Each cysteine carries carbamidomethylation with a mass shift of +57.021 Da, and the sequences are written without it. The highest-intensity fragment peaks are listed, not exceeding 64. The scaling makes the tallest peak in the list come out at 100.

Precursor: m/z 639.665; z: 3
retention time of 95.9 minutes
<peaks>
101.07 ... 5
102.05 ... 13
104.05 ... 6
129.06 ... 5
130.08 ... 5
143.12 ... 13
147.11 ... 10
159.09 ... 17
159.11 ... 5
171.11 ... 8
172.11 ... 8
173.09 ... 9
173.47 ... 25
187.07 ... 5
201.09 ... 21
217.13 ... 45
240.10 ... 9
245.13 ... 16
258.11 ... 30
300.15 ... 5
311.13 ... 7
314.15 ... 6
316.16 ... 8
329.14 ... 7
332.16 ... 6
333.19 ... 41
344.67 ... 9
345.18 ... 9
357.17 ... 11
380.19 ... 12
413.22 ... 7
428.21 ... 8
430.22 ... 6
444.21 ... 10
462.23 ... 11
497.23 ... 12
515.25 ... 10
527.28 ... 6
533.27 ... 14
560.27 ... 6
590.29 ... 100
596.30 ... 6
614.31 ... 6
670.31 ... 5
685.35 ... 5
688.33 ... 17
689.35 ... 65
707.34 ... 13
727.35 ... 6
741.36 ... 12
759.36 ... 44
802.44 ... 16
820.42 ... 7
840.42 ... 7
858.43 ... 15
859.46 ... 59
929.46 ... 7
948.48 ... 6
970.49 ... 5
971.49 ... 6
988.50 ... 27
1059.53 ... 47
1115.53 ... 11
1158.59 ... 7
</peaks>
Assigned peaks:
  147.11 y1
  333.19 y2
  462.23 y3
  533.27 y4
  590.29 y5
  689.35 y6
  345.18 y6 2+
  802.44 y7
  859.46 y8
  988.50 y9
  1059.53 y10
  245.13 b2
  332.16 b3
  560.27 b5
  688.33 b6
  759.36 b7
  858.43 b8
  929.46 b9
  1115.53 b11
  130.08 y1-NH3
  316.16 y2-NH3
  444.21 y3-H2O
  970.49 y9-H2O
  314.15 b3-H2O
  413.22 b4-H2O
  670.31 b6-H2O
  741.36 b7-H2O
  840.42 b8-H2O
  217.13 a2
  129.06 int(GA)
  143.12 int(AV-CO)
  171.11 int(AV)
  173.09 int(AE-CO)
  187.07 int(EG)
  201.09 int(AE)
  240.10 int(EQ-H2O)
  258.11 int(EQ)
  300.15 int(VAE)
  311.13 int(EQA-H2O)
  329.14 int(EQA)
  357.17 int(VEQ)
  428.21 int(VEQA)
  101.07 immonium Q
  102.05 immonium E
  104.05 immonium M
  159.09 immonium W
  971.49 y9-H2O iso1
Sequence: MLSVEQAVAEGLVGAEWK (confidence 99%)
Calculated mass: 1915.9713 Da
Intensity explained: 85%
Cleavages seen: 15 of 17
Residues the ladder does not order: M1-L2, V4-E5

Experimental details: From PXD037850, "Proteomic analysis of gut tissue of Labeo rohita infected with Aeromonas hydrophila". Source species: Labeo rohita. Proteomic comparison of intestine tissue of Labeo rohita (rohu) infected with Aeromonas hydrophila versus PBS-injected controls, sampled 48 hours after challenge. Label-free discovery proteomics on four pooled samples per group, with targeted SRM validation. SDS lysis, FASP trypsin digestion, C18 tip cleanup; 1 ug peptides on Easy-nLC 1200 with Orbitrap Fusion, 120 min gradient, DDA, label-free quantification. Sample conditions: material: intestine tissue; treatment: vehicle (PBS injection); time: 48 hours post infection. Proteins were cut into peptides with trypsin. Fragmentation by HCD; spectra measured on Orbitrap Fusion.